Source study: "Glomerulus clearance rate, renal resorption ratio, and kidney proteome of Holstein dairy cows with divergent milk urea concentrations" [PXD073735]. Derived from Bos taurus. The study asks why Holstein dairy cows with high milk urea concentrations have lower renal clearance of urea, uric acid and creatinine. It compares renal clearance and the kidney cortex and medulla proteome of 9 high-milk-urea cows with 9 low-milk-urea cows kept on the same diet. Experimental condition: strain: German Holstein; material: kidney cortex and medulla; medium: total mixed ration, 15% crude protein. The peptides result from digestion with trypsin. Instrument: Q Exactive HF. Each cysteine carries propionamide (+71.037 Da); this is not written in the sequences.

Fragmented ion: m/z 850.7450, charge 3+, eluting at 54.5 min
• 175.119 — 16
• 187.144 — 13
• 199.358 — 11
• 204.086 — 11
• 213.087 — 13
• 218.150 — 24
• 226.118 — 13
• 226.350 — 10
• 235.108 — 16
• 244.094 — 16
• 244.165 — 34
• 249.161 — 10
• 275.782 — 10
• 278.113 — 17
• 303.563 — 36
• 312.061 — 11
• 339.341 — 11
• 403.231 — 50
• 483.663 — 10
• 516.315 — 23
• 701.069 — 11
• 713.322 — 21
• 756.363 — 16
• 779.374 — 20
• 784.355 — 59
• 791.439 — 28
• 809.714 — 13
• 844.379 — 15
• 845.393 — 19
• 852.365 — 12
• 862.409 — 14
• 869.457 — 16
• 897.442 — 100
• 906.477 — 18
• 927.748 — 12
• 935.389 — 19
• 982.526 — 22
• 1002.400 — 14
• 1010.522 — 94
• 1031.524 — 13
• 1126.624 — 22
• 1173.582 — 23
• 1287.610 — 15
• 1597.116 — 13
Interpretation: (+27.99)-TSRPENAIIYNNNEDFQIGQAK 55%; TS(+27.99)RPENAIIYNNNEDFQIGQAK 10%; another sequence or form 35%
Localization is not certain.
Assigned peaks for the leading candidate:
ion	m/z
b8	897.442
b9	1010.522
b7	784.355
y4	403.231
y7	791.439
y2	218.150
b10	1173.582
y5	516.315
a9	982.526
b6	713.322
y8	906.477
internal YN	278.113
a7	756.363
internal EN	244.094
b11	1287.610